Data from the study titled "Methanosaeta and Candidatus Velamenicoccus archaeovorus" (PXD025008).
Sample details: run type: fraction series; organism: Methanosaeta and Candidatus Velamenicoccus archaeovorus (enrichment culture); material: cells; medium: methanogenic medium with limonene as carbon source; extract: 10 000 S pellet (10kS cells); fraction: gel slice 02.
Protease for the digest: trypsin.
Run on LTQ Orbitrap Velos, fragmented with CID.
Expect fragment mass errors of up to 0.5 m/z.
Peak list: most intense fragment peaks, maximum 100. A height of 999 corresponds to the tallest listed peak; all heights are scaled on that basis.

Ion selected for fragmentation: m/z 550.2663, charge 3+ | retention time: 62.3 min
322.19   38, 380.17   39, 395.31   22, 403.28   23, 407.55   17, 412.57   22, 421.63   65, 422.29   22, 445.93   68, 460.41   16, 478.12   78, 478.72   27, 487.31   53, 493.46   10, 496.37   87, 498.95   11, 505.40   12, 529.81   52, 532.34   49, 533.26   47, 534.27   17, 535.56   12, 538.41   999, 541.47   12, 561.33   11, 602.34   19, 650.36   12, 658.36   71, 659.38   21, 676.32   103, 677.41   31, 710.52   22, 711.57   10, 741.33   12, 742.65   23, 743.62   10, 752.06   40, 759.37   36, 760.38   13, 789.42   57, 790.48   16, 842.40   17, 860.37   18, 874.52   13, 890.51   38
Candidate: HYDEITTIDDLWK
Certainty: 99%
Other candidates: none in contention
Modified residues: none | Molecular formula: C75H109N17O25 | Intensity explained: 24% | Bonds covered: 5 of 12 | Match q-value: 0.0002 | Residues the ladder does not order: H1-I5, D9-W12
Fragment ions:
* 380.17 = b6(2+)
* 395.31 = y6(2+)
* 445.93 = y7(2+)
* 496.37 = y8(2+)
* 676.32 = y5
* 677.41 = y5 iso1
* 752.06 = b12(2+)
* 759.37 = b6
* 760.38 = b6 iso1
* 789.42 = y6
* 790.48 = y6 iso1
* 860.37 = b7
* 890.51 = y7